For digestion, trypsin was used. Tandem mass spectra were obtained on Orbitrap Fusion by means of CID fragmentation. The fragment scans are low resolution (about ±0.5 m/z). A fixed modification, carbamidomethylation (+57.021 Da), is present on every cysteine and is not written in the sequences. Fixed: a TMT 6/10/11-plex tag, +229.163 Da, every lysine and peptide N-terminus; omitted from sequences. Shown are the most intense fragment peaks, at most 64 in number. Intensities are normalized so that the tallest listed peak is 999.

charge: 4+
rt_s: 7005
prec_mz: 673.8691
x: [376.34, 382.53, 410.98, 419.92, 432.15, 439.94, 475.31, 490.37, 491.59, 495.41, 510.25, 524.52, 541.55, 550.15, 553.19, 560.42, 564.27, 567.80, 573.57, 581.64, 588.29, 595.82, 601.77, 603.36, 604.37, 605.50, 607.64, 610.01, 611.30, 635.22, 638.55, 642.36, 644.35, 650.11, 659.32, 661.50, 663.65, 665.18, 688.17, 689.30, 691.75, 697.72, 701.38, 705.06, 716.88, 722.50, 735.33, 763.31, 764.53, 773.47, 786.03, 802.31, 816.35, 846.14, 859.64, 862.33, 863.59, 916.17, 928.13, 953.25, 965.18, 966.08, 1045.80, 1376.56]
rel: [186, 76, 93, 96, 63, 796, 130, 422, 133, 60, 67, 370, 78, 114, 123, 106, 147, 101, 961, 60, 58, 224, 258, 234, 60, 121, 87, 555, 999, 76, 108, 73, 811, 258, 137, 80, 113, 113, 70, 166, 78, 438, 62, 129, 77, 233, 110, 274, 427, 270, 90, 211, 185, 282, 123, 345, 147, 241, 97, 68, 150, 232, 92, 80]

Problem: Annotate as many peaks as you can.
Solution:
376.34	y1 +K
490.37	y2 +N
603.36	y3 +L
763.31	y4 +C
382.53	y4++
928.13	y11++
495.41	b2 +QH
419.92	b5++ +QNT
607.64	b8++ +MED
786.03	b9++ +K
524.52	b9+++
859.64	b10++ +F
573.57	b10+++
916.17	b11++ +I
611.30	b11+++
644.35	b12+++ +V
1045.80	b13++ +C
697.72	b13+++
735.33	b14+++ +L
862.33	y5 or y10++
604.37	y3 iso1

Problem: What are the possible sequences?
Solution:
1. QHQNTMEDKFIVCLNK: secure, 99%

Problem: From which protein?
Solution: DNA-dependent protein kinase catalytic subunit (PRKDC, P78527), residues 2351 to 2366.

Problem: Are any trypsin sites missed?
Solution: 1 skipped, after K9.

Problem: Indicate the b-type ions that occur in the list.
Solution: b2, b5, b8, b9, b10, b11, b12, b13 and b14.

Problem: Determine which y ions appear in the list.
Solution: y1, y2, y3, y4 and y11.